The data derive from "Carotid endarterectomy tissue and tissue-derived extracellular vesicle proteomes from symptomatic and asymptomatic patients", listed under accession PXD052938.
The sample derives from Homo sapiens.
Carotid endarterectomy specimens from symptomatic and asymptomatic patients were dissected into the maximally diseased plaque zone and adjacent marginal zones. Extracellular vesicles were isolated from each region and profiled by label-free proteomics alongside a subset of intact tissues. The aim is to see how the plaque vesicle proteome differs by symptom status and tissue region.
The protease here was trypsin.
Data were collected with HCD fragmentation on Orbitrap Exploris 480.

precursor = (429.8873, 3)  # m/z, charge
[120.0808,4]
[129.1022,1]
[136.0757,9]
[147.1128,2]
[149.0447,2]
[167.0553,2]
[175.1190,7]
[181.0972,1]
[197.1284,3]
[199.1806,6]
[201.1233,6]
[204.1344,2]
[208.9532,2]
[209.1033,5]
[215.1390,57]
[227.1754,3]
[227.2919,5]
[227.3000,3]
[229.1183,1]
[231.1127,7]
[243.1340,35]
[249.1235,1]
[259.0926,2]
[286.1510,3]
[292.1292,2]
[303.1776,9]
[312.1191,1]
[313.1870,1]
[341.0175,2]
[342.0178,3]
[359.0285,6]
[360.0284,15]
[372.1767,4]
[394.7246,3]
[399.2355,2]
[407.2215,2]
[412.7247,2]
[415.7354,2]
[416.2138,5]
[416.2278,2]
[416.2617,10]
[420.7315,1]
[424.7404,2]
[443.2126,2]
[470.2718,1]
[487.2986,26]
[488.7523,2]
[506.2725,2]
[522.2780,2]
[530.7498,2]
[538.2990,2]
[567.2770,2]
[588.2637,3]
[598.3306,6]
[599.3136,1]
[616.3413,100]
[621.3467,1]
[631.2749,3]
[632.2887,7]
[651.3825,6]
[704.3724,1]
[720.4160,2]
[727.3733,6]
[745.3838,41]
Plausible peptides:
1. EFYQVVHTHK (likely, 75%)
Matched peaks: 120.0808 [imm F], 129.1022 [y1-H2O+], 136.0757 [imm Y], 147.1128 [y1+], 249.1235 [a2+], 415.7354 [y7-H2O++], 416.2278 [y7-NH3++], 424.7404 [y7++], 443.2126 [b7-H2O++], 506.2725 [y8++], 522.2780 [y4+], 621.3467 [y5+], 720.4160 [y6+]